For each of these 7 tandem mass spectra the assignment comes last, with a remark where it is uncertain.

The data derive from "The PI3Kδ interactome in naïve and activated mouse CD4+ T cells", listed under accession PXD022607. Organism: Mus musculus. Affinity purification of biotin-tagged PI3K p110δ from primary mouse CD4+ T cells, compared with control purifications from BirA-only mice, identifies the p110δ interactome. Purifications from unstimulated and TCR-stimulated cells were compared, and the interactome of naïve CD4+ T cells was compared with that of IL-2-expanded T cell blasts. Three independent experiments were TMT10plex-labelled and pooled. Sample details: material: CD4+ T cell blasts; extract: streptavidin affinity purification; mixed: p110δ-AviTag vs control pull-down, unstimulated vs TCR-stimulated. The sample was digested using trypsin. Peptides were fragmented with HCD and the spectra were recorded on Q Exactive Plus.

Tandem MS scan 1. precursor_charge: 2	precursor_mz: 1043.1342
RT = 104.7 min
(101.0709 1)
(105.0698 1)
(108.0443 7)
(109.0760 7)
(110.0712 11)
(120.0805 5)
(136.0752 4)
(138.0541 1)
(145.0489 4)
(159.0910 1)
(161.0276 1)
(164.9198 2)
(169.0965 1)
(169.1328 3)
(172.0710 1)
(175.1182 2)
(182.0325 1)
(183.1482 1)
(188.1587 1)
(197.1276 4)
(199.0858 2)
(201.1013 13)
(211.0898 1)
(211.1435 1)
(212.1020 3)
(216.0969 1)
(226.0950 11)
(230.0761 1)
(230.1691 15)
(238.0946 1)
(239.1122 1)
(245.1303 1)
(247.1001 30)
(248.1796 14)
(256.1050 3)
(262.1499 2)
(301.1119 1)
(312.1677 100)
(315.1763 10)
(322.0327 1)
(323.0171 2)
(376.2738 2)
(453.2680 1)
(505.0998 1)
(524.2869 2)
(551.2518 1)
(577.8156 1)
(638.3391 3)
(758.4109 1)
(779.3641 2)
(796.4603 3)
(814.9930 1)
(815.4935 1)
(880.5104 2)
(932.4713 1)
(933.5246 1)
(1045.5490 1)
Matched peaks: -
First choice: unassigned

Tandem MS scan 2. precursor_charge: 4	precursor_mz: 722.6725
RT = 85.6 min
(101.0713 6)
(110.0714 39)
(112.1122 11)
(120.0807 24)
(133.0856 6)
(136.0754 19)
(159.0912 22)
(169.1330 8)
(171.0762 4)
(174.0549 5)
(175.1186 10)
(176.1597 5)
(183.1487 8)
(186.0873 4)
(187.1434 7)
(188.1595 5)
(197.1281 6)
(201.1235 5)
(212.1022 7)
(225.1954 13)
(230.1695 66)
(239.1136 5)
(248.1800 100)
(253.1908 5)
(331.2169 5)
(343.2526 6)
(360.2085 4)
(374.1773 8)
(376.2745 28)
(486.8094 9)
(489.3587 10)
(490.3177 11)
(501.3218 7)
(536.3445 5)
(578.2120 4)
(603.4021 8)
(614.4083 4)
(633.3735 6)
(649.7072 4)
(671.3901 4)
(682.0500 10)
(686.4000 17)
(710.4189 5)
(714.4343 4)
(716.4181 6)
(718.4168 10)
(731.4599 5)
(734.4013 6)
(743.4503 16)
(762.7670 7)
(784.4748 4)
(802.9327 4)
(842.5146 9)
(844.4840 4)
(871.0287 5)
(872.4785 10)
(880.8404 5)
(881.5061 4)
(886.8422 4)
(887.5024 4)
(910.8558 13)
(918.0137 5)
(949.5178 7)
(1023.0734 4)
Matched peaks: -
First choice: unknown

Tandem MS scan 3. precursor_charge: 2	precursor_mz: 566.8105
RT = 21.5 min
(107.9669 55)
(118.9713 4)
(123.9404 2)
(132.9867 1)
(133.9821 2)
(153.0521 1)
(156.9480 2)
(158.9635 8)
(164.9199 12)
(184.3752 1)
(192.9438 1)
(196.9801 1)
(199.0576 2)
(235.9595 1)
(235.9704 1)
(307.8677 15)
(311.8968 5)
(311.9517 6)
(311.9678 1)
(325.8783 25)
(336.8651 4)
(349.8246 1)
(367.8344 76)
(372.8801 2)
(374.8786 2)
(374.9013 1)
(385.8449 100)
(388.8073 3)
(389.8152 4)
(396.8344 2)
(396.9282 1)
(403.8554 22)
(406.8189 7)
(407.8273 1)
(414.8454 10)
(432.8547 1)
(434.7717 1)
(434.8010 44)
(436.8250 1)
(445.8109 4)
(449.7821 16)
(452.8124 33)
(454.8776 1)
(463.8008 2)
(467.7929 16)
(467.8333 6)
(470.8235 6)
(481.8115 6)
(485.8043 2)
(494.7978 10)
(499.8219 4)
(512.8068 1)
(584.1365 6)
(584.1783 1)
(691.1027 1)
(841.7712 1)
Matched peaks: -
First choice: no peptide assigned

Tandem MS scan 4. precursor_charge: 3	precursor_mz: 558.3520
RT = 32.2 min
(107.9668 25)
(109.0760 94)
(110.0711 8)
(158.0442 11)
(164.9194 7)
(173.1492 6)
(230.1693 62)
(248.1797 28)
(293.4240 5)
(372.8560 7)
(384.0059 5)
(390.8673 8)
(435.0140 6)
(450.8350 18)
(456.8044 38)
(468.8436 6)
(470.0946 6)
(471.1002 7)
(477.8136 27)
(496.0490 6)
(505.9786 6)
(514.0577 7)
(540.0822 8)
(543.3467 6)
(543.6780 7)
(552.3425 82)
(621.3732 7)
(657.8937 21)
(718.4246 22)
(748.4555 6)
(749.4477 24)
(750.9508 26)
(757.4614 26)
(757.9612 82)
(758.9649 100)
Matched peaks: -
First choice: not identified

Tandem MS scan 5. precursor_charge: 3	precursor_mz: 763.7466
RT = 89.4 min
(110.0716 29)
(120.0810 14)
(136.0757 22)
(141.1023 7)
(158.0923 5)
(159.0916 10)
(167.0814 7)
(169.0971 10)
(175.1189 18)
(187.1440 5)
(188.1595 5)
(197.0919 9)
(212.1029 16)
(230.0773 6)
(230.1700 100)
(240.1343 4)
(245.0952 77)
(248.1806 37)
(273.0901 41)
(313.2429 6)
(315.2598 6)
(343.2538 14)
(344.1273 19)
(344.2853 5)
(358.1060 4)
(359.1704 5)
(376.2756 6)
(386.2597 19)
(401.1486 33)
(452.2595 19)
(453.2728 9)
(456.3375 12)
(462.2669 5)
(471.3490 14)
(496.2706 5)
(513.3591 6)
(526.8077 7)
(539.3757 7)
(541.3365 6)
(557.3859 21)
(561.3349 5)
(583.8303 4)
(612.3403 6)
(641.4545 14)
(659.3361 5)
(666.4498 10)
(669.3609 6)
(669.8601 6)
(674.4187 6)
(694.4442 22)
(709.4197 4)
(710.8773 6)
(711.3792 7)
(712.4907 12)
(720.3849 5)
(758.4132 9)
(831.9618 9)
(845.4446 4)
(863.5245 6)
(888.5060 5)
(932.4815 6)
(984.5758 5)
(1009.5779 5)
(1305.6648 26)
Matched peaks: -
First choice: unknown

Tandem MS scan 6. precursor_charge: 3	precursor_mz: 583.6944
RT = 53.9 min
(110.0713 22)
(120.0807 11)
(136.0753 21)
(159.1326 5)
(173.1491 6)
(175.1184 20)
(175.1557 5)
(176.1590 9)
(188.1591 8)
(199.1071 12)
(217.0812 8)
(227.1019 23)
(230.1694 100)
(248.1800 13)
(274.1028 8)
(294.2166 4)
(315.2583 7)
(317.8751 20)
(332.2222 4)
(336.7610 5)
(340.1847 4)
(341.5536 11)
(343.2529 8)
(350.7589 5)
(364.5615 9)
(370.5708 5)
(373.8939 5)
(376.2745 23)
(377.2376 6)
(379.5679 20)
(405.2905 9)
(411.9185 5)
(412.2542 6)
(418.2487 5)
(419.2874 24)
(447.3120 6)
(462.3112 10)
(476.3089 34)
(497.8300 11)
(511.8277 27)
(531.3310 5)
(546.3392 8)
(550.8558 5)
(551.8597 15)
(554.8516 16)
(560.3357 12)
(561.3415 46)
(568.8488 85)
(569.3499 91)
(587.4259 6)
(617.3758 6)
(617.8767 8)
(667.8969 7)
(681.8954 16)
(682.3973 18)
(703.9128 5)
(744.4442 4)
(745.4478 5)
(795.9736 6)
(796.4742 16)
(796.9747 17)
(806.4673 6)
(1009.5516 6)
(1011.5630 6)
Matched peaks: y1+ = 376.2745 | y2+ = 447.3120 | y9++ = 703.9128 | b1+ = 343.2529 | a1+ = 315.2583 | whole tag = 230.1694
First choice: (+229.16)-LGK(+229.16)LEESSAK(+229.16)
Match confidence: 25%

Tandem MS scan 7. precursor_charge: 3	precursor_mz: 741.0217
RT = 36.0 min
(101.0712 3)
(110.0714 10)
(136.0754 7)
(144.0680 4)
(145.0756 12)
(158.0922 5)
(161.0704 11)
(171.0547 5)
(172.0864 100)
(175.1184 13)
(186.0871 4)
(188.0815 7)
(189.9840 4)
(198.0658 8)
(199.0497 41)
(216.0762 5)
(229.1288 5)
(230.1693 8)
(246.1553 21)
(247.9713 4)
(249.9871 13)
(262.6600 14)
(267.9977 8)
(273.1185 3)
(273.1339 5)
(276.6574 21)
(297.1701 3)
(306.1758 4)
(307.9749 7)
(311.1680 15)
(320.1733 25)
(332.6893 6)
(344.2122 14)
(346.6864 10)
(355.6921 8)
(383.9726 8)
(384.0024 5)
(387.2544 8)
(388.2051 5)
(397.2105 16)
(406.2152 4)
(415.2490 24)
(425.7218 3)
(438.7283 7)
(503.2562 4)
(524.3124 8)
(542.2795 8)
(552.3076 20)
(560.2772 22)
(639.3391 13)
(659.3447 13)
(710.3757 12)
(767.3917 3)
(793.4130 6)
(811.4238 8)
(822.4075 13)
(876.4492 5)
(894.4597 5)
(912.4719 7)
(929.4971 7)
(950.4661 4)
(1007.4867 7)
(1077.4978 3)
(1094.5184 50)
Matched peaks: -
First choice: unknown